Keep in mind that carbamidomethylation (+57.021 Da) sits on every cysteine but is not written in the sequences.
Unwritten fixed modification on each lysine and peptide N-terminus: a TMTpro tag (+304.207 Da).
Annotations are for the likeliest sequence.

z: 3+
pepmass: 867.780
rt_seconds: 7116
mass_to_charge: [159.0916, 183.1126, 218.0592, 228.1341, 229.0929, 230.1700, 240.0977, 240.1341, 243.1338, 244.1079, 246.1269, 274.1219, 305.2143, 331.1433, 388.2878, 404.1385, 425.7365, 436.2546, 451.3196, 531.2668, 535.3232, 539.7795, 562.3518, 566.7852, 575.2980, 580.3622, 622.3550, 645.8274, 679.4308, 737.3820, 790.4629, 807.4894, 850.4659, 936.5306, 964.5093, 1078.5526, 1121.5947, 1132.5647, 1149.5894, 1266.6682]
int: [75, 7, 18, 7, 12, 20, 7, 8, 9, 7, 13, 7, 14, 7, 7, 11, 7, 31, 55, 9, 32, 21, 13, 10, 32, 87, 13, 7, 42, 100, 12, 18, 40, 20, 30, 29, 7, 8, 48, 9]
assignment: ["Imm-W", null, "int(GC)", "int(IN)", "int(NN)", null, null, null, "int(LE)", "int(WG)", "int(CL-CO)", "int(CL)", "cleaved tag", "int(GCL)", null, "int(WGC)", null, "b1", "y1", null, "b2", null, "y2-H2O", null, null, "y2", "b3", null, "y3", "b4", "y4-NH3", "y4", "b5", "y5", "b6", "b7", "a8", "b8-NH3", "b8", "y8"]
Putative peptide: MVSDINNAWGCLEQVEK
Conf.: secure
Monoisotopic mass: 2600.3224 Da
Intensity explained: 85%
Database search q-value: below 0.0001
Source protein: Alpha-actinin-1 (ACTN1, P12814)
Residues: 360-376
Organism: Homo sapiens
Neutral mass: 2600.318 Da

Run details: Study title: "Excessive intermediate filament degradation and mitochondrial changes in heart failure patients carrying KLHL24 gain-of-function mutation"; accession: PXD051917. Sample source (organism): Homo sapiens. Protein digestion was performed with trypsin. Instrument: Orbitrap Exploris 480 (fragmentation by HCD).